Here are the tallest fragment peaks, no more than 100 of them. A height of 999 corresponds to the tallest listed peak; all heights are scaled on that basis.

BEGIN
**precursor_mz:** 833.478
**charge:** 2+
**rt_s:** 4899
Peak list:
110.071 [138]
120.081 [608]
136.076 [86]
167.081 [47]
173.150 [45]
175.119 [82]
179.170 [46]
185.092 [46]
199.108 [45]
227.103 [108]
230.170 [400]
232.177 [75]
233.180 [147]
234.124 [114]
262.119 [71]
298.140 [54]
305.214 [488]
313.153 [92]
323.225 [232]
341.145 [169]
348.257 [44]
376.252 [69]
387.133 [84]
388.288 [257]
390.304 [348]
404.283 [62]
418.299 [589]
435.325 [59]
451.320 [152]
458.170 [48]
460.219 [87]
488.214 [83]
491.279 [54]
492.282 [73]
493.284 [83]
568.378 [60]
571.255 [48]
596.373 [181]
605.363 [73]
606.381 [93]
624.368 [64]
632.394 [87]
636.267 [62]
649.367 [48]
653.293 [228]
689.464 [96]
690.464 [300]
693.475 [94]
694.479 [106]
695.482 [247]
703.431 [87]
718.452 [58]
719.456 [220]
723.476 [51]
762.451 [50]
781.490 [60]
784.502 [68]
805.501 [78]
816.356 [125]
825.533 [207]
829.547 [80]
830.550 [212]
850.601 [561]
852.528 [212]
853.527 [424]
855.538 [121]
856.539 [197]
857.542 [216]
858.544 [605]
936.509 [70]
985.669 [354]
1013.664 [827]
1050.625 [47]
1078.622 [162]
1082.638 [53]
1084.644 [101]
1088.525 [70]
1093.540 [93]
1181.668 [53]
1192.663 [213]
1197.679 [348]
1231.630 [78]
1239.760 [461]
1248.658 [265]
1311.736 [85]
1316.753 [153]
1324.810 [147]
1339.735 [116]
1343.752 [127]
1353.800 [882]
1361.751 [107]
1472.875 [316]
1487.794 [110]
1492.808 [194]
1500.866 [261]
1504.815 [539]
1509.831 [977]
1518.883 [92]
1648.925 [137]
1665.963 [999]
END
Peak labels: 313.153 (y2), 653.293 (y5), 816.356 (y6), 1248.658 (y7), 418.299 (b1), 850.601 (b2), 1013.664 (b3), 1239.760 (b5), 1353.800 (b6), 1500.866 (b7), 636.267 (y5-NH3), 1231.630 (y7-NH3), 390.304 (a1), 985.669 (a3), 1472.875 (a7), 341.145 (int. PEN), 488.214 (int. PENF), 120.081 (F immonium), 136.076 (Y immonium), 305.214 (tag ion)
Assignment: [TMTpro]-IK[TMTpro]YPENFF, probability 98%
Modifications: a TMTpro tag on the N-terminus and a TMTpro tag on K2; Calculated monoisotopic mass: 1664.9423 Da; Explained intensity: 36%; Bonds covered: 6 of 7; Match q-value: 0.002; Cleavage: one end was not made by the enzyme; Order taken from the database: P4-E5

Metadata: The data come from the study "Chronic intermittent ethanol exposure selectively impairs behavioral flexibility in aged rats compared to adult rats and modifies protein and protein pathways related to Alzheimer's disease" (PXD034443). The analysed material came from Rattus norvegicus. Sample conditions: material: hippocampus; time: young adult (8 weeks old at start); tmt mix: ethanol gavage and water gavage rats; fraction: 14. Digested with trypsin. The mass spectrometer used for acquisition was Q Exactive HF.